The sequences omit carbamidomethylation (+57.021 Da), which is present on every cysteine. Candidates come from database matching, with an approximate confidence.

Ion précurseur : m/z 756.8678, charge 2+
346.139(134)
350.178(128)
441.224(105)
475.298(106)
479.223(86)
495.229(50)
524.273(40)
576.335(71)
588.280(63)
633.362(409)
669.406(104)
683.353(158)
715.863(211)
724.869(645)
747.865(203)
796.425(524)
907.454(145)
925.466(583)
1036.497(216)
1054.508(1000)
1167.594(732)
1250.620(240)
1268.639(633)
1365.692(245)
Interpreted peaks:
ion	m/z
y5	576.335
y6	633.362
y7	796.425
y8	925.466
y9	1054.508
y10	1167.594
y11	1268.639
y12	1365.692
y12 2+	683.353
b3	346.139
b5	588.280
y8-H2O	907.454
y9-H2O	1036.497
y11-H2O	1250.620
b4-H2O	441.224
b5-CH4SO	524.273
p-CH4SO 2+	724.869
p-H2O 2+	747.865
Peptide: M(ox)PTLEEYGTNLTK
Assignment confidence: 99%
Runners-up: none found
Mods: oxidation on M1; Matched intensity: 90%; Backbone bonds with an ion: 8 of 12

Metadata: The origin of the sample is Arabidopsis thaliana. The sample: strain: Col-0; time: 2.5 weeks growth; medium: soil, 16 hour photoperiod. Proteins were proteolysed with trypsin. Mass spectrometer used: Q Exactive.